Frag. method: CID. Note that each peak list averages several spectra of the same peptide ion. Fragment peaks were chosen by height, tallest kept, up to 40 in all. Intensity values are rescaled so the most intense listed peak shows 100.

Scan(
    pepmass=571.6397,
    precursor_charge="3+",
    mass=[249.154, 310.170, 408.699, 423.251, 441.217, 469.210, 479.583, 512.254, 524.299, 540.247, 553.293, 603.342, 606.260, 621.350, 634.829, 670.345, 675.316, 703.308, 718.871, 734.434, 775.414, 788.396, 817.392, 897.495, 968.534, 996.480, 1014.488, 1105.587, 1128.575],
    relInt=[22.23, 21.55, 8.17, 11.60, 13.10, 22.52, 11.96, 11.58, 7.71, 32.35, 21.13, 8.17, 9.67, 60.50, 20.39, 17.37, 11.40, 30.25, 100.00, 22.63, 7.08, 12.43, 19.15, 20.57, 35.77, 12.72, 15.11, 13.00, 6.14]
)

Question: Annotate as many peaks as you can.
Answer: y2 +YK (310.17), y3 +L (423.25), y4 +T (524.30), y5 +P (621.35), y6 +L (734.43), y7 +Y (897.50), y8 +A (968.53), y9 +H (1105.59), y9^2 (553.29), y10^2 +Y (634.83), y11^2 +A (670.35), y12^2 +P (718.87), y12^3 (479.58), y13^2 +L (775.41), b7^2 (408.70), y5-H2O (603.34), a2 (249.15), int. PAYH (469.21), int. PAYHA (540.25), int. PAYHAY (703.31)

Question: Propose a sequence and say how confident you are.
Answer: YLPAYHAYLPTLYK
Confidence: confident